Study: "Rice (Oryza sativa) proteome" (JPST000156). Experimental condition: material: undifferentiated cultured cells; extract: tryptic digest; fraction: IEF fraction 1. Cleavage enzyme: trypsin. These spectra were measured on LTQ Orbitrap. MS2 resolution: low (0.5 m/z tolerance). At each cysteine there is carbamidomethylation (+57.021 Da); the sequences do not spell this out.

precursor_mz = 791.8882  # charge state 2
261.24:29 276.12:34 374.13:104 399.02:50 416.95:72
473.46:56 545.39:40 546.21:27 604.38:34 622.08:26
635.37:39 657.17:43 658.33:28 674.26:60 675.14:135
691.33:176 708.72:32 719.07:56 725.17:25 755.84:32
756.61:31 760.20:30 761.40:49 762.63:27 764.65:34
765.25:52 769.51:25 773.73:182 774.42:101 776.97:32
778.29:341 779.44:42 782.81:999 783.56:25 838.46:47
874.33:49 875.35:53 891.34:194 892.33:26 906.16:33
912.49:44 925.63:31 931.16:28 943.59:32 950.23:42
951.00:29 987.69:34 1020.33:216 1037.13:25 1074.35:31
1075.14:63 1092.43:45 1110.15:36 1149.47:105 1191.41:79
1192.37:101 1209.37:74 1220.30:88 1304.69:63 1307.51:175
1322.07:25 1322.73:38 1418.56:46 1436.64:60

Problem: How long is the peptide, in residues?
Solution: Peptide length = 14 residues.

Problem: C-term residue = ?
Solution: Residue: lysine (K).

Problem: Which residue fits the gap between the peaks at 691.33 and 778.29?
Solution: It works out to 86.96, which fits serine (S) (residue mass 87.03).

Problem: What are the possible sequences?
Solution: QFSAEEISSMVLNK
Confidence: secure, 99%
Also possible: none found

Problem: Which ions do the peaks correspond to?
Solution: 782.81: prec-H2O++, 778.29: y_7+, 1020.33: y_9+, 891.34: y_8+, 691.33: y_6+, 1307.51: y_12+, 675.14: b_6-NH3+, 1149.47: y_10+, 374.13: y_3+, 1192.37: b_11-NH3+, 1220.30: y_11+, 1191.41: b_11-H2O+, 1209.37: b_11+, 416.95: b_4-NH3+, 875.35: b_8-NH3+, 1418.56: b_13-H2O+, 1092.43: b_10-H2O+, 779.44: y_7+ isotope, 604.38: y_5+, 276.12: b_2+, 760.20: y_7-H2O+, 261.24: y_2+

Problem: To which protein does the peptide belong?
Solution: Os03g0276500 protein (Os03g0276500, A3AGK4), residues 117 to 130.